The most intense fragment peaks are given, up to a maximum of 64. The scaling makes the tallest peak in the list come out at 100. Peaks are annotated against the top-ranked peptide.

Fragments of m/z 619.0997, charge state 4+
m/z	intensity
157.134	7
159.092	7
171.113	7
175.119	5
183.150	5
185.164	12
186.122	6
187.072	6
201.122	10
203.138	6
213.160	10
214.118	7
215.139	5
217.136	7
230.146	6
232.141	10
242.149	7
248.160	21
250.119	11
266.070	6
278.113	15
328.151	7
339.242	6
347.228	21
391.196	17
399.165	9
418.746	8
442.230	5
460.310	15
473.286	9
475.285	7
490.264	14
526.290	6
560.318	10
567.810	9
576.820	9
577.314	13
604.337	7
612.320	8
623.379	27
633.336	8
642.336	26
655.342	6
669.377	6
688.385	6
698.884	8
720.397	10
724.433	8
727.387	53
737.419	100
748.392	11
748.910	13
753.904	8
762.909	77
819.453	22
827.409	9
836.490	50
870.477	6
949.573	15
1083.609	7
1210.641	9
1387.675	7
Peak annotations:
  248.16 y2 +TK
  347.23 y3 +V
  460.31 y4 +I
  623.38 y5 +Y
  737.42 y6 +N
  836.49 y7 +V
  418.75 y7^2
  949.57 y8 +L
  475.29 y8^2
  720.40 y20^3
  187.07 b2 +GE
  724.43 b7
  242.15 b7^3
  526.29 b10^2 +PTE
  576.82 b11^2 +T
  642.34 b12^2 +M
  698.88 b13^2 +L
  727.39 b14^2 +G
  762.91 b15^2 +A
  819.45 b16^2 +L
  230.15 y2-H2O
  567.81 b11-H2O^2
  633.34 b12-H2O^2
  753.90 b15-H2O^2
  171.11 internal-LG
  185.16 internal-LV-CO
  186.12 internal-VN-CO
  201.12 internal-VT
  213.16 internal-LV
  214.12 internal-VN
  250.12 internal-NY-CO
  278.11 internal-NY
  328.15 internal-PTE
  391.20 internal-NYI
  490.26 internal-LVNY
Suggested sequence: GEKPLKAPTETMLGALVNYIVTK
P(correct): 99%
Next best: none close
Monoisotopic mass: 2472.3662 Da
Mass error: +1.4 ppm
Bonds covered: 15 of 22
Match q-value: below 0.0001
Source protein: Methylenetetrahydrofolate--tRNA-(uracil-5-)-methyltransferase TrmFO (trmFO, O66913)
Residues: 366-388
Order not fixed by the main ion series: G1-E2, P4-A7, P8-E10, T22-K23

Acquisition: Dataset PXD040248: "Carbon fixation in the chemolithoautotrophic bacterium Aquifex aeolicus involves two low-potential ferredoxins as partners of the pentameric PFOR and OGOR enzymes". Organism: Aquifex aeolicus. Sample details: strain: VF5; material: cells; medium: SME mineral medium with H2/CO2 and thiosulfate; time: late exponential phase; extract: soluble fraction. Digestion of the proteins employed trypsin. Mass spectrometer: Q Exactive. Fragmentation method: HCD.